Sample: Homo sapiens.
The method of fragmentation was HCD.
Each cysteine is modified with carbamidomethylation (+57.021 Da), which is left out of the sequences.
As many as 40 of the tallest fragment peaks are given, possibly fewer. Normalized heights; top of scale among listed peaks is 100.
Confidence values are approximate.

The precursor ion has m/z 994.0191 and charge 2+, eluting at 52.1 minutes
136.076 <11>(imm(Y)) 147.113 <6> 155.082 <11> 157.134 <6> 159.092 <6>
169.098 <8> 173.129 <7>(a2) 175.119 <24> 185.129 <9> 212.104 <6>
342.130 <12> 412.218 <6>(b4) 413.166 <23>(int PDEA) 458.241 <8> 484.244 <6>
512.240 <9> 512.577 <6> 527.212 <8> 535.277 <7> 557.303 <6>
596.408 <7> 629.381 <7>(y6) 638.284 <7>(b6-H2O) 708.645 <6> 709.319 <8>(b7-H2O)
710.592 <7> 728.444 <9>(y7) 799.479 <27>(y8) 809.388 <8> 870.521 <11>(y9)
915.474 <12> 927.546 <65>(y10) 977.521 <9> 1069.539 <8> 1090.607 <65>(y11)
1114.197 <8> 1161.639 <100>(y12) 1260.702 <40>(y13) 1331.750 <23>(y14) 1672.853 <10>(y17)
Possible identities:
1) SINPDEAVAYGAAVQ(deam)AAILI	90%
Modifications: deamidation on Q15 | Precursor mass error: -3.7 ppm | Share of listed intensity explained: 67% | Backbone bonds with an ion: 11 of 19 | Source protein: Heat shock-related 70 kDa protein 2 (HSPA2, P54652) | Location: 365-384 | Protein's organism: Homo sapiens | Order taken from the database: S1-N3, D5-E6, Q15-I20